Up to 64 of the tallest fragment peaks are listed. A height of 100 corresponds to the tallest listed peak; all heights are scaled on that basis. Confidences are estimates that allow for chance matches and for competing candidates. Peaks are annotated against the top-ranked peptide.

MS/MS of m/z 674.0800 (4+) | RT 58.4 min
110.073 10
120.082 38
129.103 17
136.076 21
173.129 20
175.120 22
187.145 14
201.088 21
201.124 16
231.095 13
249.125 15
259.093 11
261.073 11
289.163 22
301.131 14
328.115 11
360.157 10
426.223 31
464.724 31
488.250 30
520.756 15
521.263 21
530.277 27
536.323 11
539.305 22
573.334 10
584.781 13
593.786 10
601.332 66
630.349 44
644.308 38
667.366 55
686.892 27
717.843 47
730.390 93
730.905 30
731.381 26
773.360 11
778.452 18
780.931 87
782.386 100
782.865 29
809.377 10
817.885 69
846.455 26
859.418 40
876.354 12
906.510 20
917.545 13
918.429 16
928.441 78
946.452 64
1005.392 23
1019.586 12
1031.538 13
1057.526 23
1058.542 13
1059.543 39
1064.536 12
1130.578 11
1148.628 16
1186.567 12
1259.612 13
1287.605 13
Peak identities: {"175.12": "y1 +R", "289.16": "y2 +N", "426.22": "y3 +H", "539.31": "y4 +L", "667.37": "y5 +Q", "782.39": "y6 +N[Deamidated]", "1057.53": "y8 +QF", "1186.57": "y9 +E", "593.79": "y9++", "1287.61": "y10 +T", "644.31": "y10++", "717.84": "y11++ +F", "817.89": "y13++ +AE", "488.25": "b4", "601.33": "b5 +I", "859.42": "b7 +EE", "946.45": "b8 +S", "1059.54": "b9 +L", "530.28": "b9++", "1130.58": "b10 +A", "1259.61": "b11 +E", "520.76": "y8-NH3++", "584.78": "y9-H2O++", "773.36": "y12-H2O++", "809.38": "y13-NH3++", "928.44": "b8-H2O", "464.72": "b8-H2O++", "521.26": "b9-H2O++", "573.33": "a5", "1031.54": "a9", "173.13": "int SL-CO", "201.09": "int AE", "201.12": "int SL", "249.13": "int FT", "259.09": "int EE", "110.07": "immonium H", "120.08": "immonium F"}
Best hit: RTETIEESLAEFTEQFN[Deamidated]QLHNR (confidence 0.95)
Modifications: deamidation on N17 | Matched intensity: 63% | Neutral mass: 2692.291 Da | Order taken from the database: R1-T4, Q15-F16

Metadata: organism=Homo sapiens. The method of fragmentation was HCD.